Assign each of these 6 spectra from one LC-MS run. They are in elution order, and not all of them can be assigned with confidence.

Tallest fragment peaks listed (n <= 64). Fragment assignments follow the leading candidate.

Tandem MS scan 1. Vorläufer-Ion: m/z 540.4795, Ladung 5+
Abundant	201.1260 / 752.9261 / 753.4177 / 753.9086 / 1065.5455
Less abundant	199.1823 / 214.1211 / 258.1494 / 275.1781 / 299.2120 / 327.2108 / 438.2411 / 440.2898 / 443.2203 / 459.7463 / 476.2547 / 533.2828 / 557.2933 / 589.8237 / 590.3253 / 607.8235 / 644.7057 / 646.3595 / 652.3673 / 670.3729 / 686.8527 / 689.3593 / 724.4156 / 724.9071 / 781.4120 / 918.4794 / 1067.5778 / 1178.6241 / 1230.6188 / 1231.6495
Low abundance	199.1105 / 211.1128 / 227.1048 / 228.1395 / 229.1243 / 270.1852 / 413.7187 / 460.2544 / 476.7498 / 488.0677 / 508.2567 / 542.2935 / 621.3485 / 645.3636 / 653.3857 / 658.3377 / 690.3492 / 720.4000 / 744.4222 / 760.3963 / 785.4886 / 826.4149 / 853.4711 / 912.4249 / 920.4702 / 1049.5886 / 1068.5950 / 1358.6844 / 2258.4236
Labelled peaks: 201.1260 a2 | 211.1128 b2-H2O | 229.1243 b2 | 413.7187 y6^2 | 443.2203 y3 | 542.2935 y4 | 557.2933 y9^2 | 607.8235 y10^2 | 658.3377 y11^2 | 686.8527 y12^2 | 689.3593 y5 | 760.3963 y13^2 | 826.4149 y6
Top candidate: EVPEKLPEAADFGTTSSLHFVHMR
Probability: 0.90

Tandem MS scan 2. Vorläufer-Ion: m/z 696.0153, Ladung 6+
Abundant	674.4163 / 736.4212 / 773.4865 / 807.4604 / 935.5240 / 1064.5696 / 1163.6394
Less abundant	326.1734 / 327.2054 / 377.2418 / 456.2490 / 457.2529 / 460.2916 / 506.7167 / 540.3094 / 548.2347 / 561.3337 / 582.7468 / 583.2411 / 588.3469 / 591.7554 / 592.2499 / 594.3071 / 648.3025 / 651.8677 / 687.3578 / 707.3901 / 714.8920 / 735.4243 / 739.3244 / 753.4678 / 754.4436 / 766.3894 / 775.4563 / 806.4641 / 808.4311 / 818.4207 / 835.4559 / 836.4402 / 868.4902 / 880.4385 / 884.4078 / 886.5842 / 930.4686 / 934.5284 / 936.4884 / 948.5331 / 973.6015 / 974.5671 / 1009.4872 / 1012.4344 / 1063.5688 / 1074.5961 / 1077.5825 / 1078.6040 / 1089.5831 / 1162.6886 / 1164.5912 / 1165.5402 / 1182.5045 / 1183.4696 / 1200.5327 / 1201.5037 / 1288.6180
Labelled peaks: 457.2529 y3 | 594.3071 y4 | 707.3901 y5 | 818.4207 y6-NH3 | 835.4559 y6 | 948.5331 y7 | 1077.5825 y8
Top candidate: NTVHDQEHIMEHLEGVINKPEAEMSPQELQLHYFK
Probability: 0.60
Apparently also in the isolation window: DNPHFQSGETSIVISDVLK [z=3] - 674.4163 y6 | 739.3244 b6 | 773.4865 y7 | 973.6015 y9

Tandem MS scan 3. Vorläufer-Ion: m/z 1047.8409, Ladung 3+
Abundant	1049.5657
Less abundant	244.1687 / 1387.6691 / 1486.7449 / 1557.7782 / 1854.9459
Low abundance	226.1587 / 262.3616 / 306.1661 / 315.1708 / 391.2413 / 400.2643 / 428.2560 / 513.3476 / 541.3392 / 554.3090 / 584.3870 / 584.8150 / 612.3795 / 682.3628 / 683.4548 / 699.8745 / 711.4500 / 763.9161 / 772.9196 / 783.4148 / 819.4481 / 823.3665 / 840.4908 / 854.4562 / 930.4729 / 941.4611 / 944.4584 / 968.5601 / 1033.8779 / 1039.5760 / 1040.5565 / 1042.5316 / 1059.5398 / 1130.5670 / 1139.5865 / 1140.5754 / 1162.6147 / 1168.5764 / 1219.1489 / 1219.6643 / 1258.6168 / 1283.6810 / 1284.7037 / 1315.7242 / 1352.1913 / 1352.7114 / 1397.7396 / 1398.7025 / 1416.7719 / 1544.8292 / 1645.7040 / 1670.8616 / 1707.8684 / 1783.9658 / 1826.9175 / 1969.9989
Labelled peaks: 306.1661 a2 | 941.4611 y8 | 1397.7396 b13 | 1645.7040 y14
Top candidate: WFESSGIHVAALVVGEC[Carbamidomethyl]C[Carbamidomethyl]PTPSHWSATR
Probability: 0.60

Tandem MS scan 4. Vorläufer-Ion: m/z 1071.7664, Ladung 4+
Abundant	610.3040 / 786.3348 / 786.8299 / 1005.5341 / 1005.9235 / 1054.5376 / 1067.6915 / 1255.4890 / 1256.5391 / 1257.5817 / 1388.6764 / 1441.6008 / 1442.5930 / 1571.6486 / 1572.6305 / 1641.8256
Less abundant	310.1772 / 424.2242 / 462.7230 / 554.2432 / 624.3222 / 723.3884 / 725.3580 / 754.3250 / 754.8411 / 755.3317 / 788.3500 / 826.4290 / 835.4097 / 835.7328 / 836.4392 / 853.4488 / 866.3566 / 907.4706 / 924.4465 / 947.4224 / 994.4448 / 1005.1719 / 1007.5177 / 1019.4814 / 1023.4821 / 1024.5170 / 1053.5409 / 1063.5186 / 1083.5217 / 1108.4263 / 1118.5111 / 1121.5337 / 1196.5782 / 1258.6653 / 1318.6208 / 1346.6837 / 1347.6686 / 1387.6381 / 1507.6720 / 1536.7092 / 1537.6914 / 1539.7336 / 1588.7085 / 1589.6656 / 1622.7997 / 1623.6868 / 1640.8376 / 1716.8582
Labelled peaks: 310.1772 y2 | 424.2242 y3 | 462.7230 b8^2 | 610.3040 y4 | 624.3222 b11-H2O^2 | 723.3884 y5 | 924.4465 b8 | 1023.4821 b9 | 1083.5217 b18^2 | 1196.5782 b20^2 | 1536.7092 y12
Top candidate: HTWSNNLAVLEC[Carbamidomethyl]LQDVREPENEISSDC[Carbamidomethyl]NHLLWNYK
Probability: 0.90

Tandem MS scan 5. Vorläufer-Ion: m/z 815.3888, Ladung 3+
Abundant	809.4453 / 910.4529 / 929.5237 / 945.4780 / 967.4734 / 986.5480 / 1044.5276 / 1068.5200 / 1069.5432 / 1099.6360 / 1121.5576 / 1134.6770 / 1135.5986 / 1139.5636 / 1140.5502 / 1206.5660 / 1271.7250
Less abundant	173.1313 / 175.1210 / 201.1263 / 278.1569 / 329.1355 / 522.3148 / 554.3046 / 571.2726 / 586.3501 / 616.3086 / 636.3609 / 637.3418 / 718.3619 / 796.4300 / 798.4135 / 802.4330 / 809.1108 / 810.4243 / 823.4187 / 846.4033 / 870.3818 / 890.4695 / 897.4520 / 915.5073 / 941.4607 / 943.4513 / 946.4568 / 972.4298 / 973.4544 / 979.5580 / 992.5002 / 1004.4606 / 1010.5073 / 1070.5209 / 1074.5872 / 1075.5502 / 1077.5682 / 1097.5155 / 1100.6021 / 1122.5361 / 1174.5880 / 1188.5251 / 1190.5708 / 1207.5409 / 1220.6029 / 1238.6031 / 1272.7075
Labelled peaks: 175.1210 y1 | 329.1355 b3-H2O | 522.3148 y4 | 637.3418 y5 | 823.4187 y6 | 910.4529 y7 | 967.4734 y8 | 1004.4606 b10 | 1068.5200 y9 | 1121.5576 y10-H2O | 1122.5361 y10-NH3 | 1139.5636 y10 | 1188.5251 b12-H2O | 1220.6029 y11-H2O
Top candidate: VSC[Carbamidomethyl]LGVTDDGMAVATGSWDSFLR
Probability: 0.90

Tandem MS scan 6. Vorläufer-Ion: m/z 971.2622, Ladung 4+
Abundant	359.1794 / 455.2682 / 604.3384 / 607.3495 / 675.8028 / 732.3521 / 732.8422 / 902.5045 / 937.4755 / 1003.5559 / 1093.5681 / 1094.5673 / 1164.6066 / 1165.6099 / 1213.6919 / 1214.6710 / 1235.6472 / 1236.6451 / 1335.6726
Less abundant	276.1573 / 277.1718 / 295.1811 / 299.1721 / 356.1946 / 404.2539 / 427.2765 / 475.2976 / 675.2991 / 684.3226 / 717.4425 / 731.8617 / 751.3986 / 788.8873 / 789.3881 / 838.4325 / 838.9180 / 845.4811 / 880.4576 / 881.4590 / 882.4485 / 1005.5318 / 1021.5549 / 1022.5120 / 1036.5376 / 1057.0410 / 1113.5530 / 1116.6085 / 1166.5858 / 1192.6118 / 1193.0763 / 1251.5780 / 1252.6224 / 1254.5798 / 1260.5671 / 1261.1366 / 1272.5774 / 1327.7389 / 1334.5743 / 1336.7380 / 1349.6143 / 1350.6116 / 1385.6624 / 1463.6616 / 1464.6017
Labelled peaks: 276.1573 y2 | 299.1721 b3 | 356.1946 b4 | 455.2682 b5 | 604.3384 y6 | 607.3495 y12^2 | 845.4811 y8 | 902.5045 y9 | 1003.5559 y10 | 1021.5549 y20^2 | 1057.0410 y21^2 | 1116.6085 y11 | 1166.5858 b24-H2O^2 | 1192.6118 y24^2 | 1213.6919 y12 | 1254.5798 b13-H2O | 1261.1366 b26-NH3^2 | 1272.5774 b13 | 1385.6624 b14
Top candidate: GLQGVGPGC[Carbamidomethyl]TDETLLSAIASALHTSTMPITGQLSAAVEK
Probability: 0.90

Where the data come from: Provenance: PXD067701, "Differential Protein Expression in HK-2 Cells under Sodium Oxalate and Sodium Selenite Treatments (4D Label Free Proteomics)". The biological source of the sample is Homo sapiens. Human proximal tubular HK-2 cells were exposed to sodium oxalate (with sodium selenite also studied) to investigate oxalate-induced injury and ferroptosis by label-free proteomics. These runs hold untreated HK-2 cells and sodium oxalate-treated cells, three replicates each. Conditions of this sample: strain: HK-2; material: cells; treatment: sodium oxalate. Proteolytic enzyme: trypsin. Fragmentation: HCD; instrument: Q Exactive.